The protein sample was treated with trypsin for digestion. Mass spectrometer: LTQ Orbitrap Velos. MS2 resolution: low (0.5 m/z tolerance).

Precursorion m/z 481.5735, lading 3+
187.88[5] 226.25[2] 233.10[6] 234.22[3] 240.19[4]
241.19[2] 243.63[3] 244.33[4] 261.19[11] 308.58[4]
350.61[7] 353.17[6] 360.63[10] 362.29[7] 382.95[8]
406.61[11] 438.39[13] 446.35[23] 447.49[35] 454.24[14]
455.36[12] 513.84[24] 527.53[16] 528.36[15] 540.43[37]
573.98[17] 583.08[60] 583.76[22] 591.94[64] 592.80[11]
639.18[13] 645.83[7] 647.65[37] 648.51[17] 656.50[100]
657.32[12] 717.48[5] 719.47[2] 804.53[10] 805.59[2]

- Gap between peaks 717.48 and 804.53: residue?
  The two peaks differ by 87.05; this matches serine (S), residue mass 87.03.

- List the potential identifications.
  MEQLHSQVQSQK (firm)

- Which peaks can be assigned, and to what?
  233.10,a2
261.19,b2
362.29,y3
583.08,y10-H2O++
591.94,y10++
639.18,b5
656.50,y11++
717.48,y6
804.53,y7
805.59,y7 13C

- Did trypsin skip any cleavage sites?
  There are none.

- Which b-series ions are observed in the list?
  b2 and b5.

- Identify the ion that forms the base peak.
  The ion y11++ accounts for m/z 656.50: the last 11 residues (EQLHSQVQSQK), charge 2+.